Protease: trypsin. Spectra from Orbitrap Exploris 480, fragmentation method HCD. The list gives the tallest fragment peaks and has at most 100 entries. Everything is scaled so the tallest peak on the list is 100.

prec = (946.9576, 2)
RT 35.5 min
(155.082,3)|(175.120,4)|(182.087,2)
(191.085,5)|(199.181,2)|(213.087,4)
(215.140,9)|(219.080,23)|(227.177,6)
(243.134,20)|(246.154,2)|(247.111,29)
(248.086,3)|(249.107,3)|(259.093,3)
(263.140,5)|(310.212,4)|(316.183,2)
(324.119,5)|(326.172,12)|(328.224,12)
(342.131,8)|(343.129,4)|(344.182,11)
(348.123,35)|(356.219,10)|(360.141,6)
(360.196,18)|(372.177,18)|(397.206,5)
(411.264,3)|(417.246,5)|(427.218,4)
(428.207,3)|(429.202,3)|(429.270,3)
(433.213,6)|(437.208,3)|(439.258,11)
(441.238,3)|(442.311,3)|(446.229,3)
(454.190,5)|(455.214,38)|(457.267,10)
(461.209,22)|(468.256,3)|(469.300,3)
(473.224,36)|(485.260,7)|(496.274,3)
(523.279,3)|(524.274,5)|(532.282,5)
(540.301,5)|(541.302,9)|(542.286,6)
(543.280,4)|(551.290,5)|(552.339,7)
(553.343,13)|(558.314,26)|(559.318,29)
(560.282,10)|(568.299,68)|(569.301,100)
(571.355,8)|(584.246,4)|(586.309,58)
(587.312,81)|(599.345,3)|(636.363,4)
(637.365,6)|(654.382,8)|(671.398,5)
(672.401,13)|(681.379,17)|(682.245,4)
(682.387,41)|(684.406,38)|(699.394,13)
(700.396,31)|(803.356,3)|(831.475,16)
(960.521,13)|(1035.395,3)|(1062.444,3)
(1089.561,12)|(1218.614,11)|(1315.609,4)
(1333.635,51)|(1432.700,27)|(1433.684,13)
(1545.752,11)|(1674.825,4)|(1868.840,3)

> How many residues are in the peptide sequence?
Number of residues: 16.

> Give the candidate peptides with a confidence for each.
1) M[+15.9949]AELVDEEEFPGLLER, firm, 99%

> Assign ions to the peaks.
* 175.120 = y1
* 417.246 = y3
* 684.406 = y6
* 831.475 = y7
* 960.521 = y8
* 1089.561 = y9
* 1218.614 = y10
* 1333.635 = y11
* 1432.700 = y12
* 1674.825 = y14
* 219.080 = b2
* 348.123 = b3
* 461.209 = b4
* 560.282 = b5
* 1062.444 = b9
* 1315.609 = y11-H2O
* 155.082 = b2-CH4SO
* 397.206 = b4-CH4SO
* 191.085 = a2
* 433.213 = a4
* 532.282 = a5
* 356.219 = int. LLE

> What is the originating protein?
Adenylosuccinate synthetase (purA, A0A1M6D4E7, Desulfofundulus thermosubterraneus), residues 147 to 162.

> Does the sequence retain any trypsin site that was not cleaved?
Missed sites: 0.

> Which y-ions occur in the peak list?
y1, y3, y6, y7, y8, y9, y10, y11, y12 and y14.